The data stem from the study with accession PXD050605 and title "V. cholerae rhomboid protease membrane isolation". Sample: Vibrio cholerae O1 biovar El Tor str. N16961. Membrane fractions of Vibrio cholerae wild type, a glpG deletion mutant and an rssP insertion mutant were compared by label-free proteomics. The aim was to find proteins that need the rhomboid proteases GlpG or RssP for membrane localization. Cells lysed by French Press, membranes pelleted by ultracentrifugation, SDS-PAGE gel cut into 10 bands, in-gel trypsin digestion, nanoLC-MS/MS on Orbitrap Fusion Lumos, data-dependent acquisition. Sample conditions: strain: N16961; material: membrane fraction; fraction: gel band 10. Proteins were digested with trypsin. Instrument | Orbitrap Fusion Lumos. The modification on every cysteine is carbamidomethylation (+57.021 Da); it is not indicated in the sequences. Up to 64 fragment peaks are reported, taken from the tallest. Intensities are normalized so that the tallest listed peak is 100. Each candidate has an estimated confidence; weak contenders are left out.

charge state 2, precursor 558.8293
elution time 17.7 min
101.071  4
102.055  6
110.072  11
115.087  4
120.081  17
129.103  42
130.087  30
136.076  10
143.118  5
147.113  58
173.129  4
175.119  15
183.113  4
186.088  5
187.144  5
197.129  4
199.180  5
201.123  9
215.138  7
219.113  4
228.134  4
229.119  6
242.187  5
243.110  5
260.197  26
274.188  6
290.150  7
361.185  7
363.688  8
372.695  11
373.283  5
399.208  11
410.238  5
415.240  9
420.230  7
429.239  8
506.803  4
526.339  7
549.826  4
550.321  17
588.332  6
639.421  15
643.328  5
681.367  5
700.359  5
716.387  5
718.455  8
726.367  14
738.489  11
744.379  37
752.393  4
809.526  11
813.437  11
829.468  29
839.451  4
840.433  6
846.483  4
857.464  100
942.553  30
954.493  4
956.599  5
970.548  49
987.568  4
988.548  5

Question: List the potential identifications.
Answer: NQRPFTLIK (secure, 99%)

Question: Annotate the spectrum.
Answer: 147.113 y1+, 260.197 y2+, 373.283 y3+, 718.455 y6+, 243.110 b2+, 399.208 b3+, 643.328 b5+, 744.379 b6+, 372.695 b6++, 857.464 b7+, 429.239 b7++, 970.548 b8+, 129.103 y1-H2O+, 130.087 y1-NH3+, 242.187 y2-H2O+, 726.367 b6-H2O+, 363.688 b6-H2O++, 839.451 b7-H2O+, 840.433 b7-NH3+, 420.230 b7-H2O++, 716.387 a6+, 829.468 a7+, 942.553 a8+, 549.826 precursor-H2O++, 550.321 precursor-NH3++, 187.144 TL-CO internal, 197.129 TL-H2O internal, 215.138 TL internal, 101.071 Imm-Q, 120.081 Imm-F

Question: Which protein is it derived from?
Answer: Galactosyl-transferase, putative (VC_0263, Q9KV93), residues 46 to 54.